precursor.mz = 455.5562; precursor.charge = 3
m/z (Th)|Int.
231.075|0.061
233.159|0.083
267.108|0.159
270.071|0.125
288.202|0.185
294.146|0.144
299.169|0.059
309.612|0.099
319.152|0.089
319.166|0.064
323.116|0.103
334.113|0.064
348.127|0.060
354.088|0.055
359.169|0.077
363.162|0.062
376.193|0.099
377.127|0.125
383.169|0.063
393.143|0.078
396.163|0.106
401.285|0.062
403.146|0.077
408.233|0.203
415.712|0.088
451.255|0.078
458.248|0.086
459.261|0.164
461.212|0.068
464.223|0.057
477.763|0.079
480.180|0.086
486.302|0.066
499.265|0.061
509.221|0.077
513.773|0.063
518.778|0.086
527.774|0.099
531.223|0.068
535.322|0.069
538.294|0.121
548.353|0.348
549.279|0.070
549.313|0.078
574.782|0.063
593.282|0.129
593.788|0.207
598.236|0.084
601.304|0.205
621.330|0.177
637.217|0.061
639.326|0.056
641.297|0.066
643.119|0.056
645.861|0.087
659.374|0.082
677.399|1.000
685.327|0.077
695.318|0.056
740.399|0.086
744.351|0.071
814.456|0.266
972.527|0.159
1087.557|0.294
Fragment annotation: 288.202 = y2, 393.143 = b3, 401.285 = y3, 458.248 = y7^2, 477.763 = y8-H2O^2, 548.353 = y4, 601.304 = y10^2, 659.374 = y5-H2O, 677.399 = y5, 814.456 = y6, 972.527 = y8, 1087.557 = y9
Peptide candidates:
#1 YNDGTHEFILR: 99%
Theoretical neutral mass: 1363.6521 Da
Precursor mass error: -3.9 ppm
Explained intensity: 38%
Bond coverage: 9 of 10
Stretches of unproven order: L10-R11

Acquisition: This sample is of Flavobacterium johnsoniae origin. The sample: medium: CYE medium. The digestion used trypsin. Instrument for these spectra: timsTOF Pro.